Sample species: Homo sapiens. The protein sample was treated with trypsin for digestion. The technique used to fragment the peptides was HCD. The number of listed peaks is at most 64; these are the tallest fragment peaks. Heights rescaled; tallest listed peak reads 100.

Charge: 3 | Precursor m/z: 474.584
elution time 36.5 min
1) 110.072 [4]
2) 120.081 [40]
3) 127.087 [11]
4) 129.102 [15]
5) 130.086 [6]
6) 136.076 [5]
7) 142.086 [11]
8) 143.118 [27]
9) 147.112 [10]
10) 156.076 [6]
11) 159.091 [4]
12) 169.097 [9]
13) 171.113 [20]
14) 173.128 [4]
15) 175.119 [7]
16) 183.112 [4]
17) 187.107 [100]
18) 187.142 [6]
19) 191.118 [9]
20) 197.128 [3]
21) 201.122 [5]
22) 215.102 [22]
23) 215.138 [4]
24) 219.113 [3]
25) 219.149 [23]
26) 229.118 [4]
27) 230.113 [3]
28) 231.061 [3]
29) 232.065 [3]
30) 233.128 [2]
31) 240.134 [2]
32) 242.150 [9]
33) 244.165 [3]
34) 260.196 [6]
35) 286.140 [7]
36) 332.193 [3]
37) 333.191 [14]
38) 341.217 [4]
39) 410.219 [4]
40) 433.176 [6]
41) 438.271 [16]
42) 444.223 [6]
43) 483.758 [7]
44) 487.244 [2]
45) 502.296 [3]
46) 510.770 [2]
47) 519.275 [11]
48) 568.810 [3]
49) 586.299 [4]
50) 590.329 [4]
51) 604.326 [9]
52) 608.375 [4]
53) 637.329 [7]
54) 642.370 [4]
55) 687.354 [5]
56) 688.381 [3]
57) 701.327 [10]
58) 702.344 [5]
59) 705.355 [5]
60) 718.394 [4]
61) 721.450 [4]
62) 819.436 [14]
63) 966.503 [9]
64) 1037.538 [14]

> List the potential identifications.
DVAVAFTQKEWK 99%

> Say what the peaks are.
147.11 → y1
333.19 → y2
590.33 → y4
718.39 → y5
819.44 → y6
410.22 → y6^2
966.50 → y7
483.76 → y7^2
1037.54 → y8
519.28 → y8^2
568.81 → y9^2
604.33 → y10^2
215.10 → b2
286.14 → b3
129.10 → y1-18
130.09 → y1-17
444.22 → y3-18
187.11 → a2
143.12 → internal VA-28
171.11 → internal VA
191.12 → internal AF-28
219.11 → internal AF
230.11 → internal TQ
242.15 → internal AVA
341.22 → internal VAVA
120.08 → immonium F
159.09 → immonium W

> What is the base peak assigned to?
The peak at m/z 187.107 is assigned to a2, which represents the first 2 residues (DV), charge 1+, minus CO.

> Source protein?
Zinc finger protein 169 (ZNF169, Q14929), residues 18 to 29.